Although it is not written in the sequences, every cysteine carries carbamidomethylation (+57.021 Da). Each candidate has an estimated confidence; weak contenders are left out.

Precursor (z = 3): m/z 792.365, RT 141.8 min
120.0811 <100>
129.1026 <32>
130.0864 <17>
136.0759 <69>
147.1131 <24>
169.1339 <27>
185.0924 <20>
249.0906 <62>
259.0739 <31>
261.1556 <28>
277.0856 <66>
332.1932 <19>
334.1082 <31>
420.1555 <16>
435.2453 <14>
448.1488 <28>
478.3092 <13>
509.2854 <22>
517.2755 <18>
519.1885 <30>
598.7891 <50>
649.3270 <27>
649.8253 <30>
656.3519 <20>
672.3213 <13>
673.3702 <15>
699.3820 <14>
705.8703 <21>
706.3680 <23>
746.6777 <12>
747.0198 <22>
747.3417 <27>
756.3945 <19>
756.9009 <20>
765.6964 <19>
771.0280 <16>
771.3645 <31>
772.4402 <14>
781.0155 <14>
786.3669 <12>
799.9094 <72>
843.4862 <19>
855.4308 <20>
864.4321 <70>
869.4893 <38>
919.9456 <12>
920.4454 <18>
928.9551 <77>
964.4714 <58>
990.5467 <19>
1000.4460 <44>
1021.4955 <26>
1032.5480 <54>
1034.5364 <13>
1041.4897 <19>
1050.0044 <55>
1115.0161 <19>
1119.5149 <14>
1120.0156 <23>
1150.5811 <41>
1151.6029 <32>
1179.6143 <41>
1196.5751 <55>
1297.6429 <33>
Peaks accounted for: y1 +K (147.11), y3 +GG (261.16), y4 +A (332.19), y6 +GQ (517.28), y7 +R (673.37), y8 +V (772.44), y9 +A (843.49), y10 +F (990.55), y11 +C (1150.58), y12 +F (1297.64), y12^2+ (649.33), y13^2+ +L (705.87), y14^2+ +T (756.39), y15^2+ +S (799.91), y16^2+ +E (864.43), y17^2+ +E (928.96), y18^2+ +A (964.47), y19^2+ +N (1021.50), y20^2+ +G (1050.00), b2 +M[Oxidation]E (277.09), b3 +G (334.11), b4 +N (448.15), b5 +A (519.19), y1-H2O (129.10), y1-NH3 (130.09), y7-NH3 (656.35), y16-H2O^2+ (855.43), y17-H2O^2+ (919.95), y17-NH3^2+ (920.45), y20-NH3^2+ (1041.49), b2-H2O (259.07), a2 (249.09), a4 (420.16), p-CH4SO^3+ (771.03), p-H2O^3+ (786.37), imm. F (120.08), y12^2+ 13C (649.83), y13^2+ 13C (706.37), y14^2+ 13C (756.90), p-CH4SO^3+ 13C (771.36)
Plausible peptides:
1. M[Oxidation]EGNAEESTLFCFAVRGQAGGK (0.99)
PTMs: oxidation on M1
Chemical formula: C99H155N29O35S2
Theoretical neutral mass: 2374.0682 Da
Bonds covered: 18 of 21
Neutral mass: 2374.073 Da
Residues whose order the peaks leave open: M1-E2, G17-Q18

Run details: Sample from Homo sapiens. The sample: method: Q Exactive, LC-MS/MS. Digestion enzyme: trypsin. Tandem mass spectra were obtained by HCD.